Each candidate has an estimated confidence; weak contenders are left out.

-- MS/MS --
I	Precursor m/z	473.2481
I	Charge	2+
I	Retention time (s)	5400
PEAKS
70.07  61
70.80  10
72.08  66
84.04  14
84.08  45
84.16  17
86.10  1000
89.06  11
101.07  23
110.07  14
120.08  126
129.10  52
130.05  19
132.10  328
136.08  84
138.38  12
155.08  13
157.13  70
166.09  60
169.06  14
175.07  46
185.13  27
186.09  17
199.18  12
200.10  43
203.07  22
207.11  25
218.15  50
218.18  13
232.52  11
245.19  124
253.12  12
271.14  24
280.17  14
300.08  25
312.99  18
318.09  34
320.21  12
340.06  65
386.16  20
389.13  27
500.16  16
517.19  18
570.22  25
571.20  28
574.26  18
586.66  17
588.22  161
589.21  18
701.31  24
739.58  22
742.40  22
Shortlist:
1) DSDAQALLL, 0.99
Molecular formula: C40H68N10O16
Precursor error: +0.2 ppm
Matched intensity: 68%
Backbone bonds with an ion: 7 of 8
Taxon: Homo sapiens
Measured neutral mass: 944.482 Da
Residues the ladder does not order: D1-S2
Assigned peaks: 132.10 = y1; 245.19 = y2; 203.07 = b2; 318.09 = b3; 389.13 = b4; 517.19 = b5; 588.22 = b6; 701.31 = b7; 300.08 = b3-H2O; 500.16 = b5-NH3; 570.22 = b6-H2O; 571.20 = b6-NH3; 175.07 = a2; 157.13 = int AL-CO; 185.13 = int AL; 200.10 = int AQ; 271.14 = int AQA; 84.04 = immonium Q-NH3; 86.10 = immonium L/I; 101.07 = immonium Q

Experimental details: The sample was obtained from Homo sapiens. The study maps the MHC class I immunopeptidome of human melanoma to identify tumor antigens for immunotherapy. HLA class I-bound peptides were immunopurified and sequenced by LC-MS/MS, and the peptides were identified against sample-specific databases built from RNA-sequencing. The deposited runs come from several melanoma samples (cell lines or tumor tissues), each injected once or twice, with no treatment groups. Measurement was carried out with no protease digestion. Instrument = orbitrap.